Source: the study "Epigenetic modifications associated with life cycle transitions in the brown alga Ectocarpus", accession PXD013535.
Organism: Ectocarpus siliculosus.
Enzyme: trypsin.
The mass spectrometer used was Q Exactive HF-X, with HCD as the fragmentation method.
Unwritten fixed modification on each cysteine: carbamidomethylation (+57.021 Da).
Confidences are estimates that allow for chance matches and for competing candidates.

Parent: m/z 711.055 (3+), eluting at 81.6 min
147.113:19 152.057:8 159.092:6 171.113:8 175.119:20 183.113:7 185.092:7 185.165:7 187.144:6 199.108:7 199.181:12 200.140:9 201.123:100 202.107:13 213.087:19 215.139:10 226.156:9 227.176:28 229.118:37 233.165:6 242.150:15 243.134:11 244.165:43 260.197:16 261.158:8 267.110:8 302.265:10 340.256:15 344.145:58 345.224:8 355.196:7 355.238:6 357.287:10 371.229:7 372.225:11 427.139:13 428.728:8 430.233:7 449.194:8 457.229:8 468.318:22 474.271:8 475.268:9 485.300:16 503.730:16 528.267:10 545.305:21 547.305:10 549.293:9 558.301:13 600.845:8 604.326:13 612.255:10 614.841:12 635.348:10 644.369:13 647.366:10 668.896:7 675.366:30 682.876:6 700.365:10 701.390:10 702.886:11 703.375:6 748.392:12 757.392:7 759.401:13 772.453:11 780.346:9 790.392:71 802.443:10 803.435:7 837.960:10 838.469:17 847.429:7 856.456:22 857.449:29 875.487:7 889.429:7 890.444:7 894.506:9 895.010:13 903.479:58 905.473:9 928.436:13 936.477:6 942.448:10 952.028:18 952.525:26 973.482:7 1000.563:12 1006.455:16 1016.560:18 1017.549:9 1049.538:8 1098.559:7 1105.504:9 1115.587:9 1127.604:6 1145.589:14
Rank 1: DLDLAKTTKEIIDASQELK, near certain
Modified residues: none
Calculated mass: 2130.1420 Da
Backbone bonds with an ion: 12 of 18
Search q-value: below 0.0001
From protein: ATP synthase CF1 subunit epsilon (atpE, D1J7B3)
Protein's organism: Ectocarpus siliculosus
Observed mass: 2130.143 Da
Annotated peaks: y1 at 147.113, a2 at 201.123, b2 at 229.118, y2 at 260.197, b3 at 344.145, y3-H2O at 371.229, b4 at 457.229, b5 at 528.267, b10-H2O++ at 549.293, b10++ at 558.301, y5 at 604.326, b11++ at 614.841, y6 at 675.366, y7 at 790.392, y14++ at 802.443, y15++ at 837.960, y15++ 13C at 838.469, y16++ at 894.506, y16++ 13C at 895.010, y8 at 903.479, b17++ at 936.477, y17++ at 952.028, y17++ 13C at 952.525, y9 at 1016.560, b10-NH3 at 1098.559, b10 at 1115.587, y10-H2O at 1127.604, y10 at 1145.589